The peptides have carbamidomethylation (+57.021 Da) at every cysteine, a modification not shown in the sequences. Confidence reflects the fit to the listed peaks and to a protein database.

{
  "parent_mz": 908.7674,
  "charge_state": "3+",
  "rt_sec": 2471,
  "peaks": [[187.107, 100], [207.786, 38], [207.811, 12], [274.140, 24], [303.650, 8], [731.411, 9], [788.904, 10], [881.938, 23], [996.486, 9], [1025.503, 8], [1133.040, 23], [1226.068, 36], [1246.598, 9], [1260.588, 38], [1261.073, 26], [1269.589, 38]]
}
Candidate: RRPGTPAAEAAQAALDADSAAGTDGESPA, probability 0.90
Calculated monoisotopic mass: 2723.2747 Da | Explained intensity: 82% | Backbone bonds with an ion: 7 of 28 | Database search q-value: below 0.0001 | Protein's organism: Amycolatopsis mediterranei | Residues whose order the peaks leave open: R1-L15, A17-D18, S19-A21, G22-D24, G25-E26, P28-A29
Fragment annotation:
187.107,y2+
274.140,y3+
731.411,b15++
788.904,b16++
881.938,b18++
996.486,b21++
1133.040,b24++
1226.068,b26++
1260.588,b27-H2O++
1261.073,b27-NH3++
1269.589,b27++

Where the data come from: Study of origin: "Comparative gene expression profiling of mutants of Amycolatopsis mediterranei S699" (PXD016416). Sample organism: Amycolatopsis mediterranei S699. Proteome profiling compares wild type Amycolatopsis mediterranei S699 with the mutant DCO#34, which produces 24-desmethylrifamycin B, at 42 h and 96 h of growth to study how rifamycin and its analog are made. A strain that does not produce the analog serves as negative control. Recorded for this sample: material: cells. Peptides were generated by digestion with trypsin. Tandem mass spectra were obtained on Q Exactive.